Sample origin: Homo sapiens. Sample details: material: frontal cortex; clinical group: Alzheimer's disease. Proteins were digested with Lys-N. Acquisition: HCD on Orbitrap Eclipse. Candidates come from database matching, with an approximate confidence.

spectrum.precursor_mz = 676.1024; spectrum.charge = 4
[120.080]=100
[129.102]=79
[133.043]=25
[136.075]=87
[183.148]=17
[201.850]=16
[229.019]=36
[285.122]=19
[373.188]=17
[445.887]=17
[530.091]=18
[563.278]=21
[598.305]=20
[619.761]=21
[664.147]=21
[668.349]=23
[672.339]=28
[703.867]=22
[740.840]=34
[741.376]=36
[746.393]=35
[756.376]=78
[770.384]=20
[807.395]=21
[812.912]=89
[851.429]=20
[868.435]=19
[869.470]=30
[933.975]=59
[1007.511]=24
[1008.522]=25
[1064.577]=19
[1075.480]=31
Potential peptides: {"KKTEEPPRDFDPALLEFLVC[Carbamidomethyl]PLS": "90%"}
Modified residues: carbamidomethylation on C20; Formula: C123H193N29O37S; Monoisotopic mass: 2700.3833 Da; Share of listed intensity explained: 47%; Bonds covered: 7 of 22; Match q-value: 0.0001; Source protein: Protein preY, mitochondrial (PYURF, Q96I23); Organism: Homo sapiens; Order not shown by the fragments: T3-D11, P12-A13, L18-S23
Fragment matches: 120.080 [immonium F]; 812.912 [b14++]; 129.102 [b2++]; 756.376 [b13++]; 933.975 [b16++]; 869.470 [b15++]; 672.339 [b11++]; 133.043 [immonium C(cam)]; 1007.511 [b17++]; 373.188 [LVC[Carbamidomethyl] internal]